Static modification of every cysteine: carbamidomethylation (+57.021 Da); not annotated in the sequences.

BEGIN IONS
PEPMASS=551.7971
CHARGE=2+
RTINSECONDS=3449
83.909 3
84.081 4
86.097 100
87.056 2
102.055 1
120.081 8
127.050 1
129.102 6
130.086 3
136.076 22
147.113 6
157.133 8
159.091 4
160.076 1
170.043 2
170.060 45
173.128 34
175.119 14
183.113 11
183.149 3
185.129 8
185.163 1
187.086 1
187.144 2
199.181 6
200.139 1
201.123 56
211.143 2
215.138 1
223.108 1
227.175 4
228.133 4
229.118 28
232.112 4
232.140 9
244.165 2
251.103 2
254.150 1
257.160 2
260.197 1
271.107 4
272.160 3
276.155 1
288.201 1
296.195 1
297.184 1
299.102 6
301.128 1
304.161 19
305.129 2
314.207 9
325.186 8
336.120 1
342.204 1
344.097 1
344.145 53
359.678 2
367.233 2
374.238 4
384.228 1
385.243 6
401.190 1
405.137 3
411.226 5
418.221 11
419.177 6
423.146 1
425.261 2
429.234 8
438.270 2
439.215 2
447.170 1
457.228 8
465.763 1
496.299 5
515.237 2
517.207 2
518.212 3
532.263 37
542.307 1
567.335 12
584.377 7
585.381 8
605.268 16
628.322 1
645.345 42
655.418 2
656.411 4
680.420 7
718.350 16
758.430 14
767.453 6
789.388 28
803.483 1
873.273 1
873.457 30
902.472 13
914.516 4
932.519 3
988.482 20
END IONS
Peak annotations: y1 +R = 175.119; y2 +E = 304.161; y4 +WD = 605.268; y5 +L = 718.350; y5++ = 359.678; y6 +A = 789.388; y7 +I = 902.472; b2 +SL = 201.123; b3 +I = 314.207; b4 +A = 385.243; b2-H2O = 183.113; b3-H2O = 296.195; b4-H2O = 367.233; a2 = 173.128; imm. L/I = 86.097; imm. E = 102.055; imm. W = 159.091
Proposed peptide: SLIALWDER
Confidence in the match: 99%
Formula: C50H79N13O15 | Precursor mass error: -2.0 ppm | Matched intensity: 38% | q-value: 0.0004 | Species: Psylliodes chrysocephalus

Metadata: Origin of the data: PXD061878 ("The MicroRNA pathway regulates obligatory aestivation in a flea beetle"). The material is from Psylliodes chrysocephalus. The sample: material: whole body, adult females (pool of 4). Protease for the digest: trypsin. Setup: Q Exactive, HCD.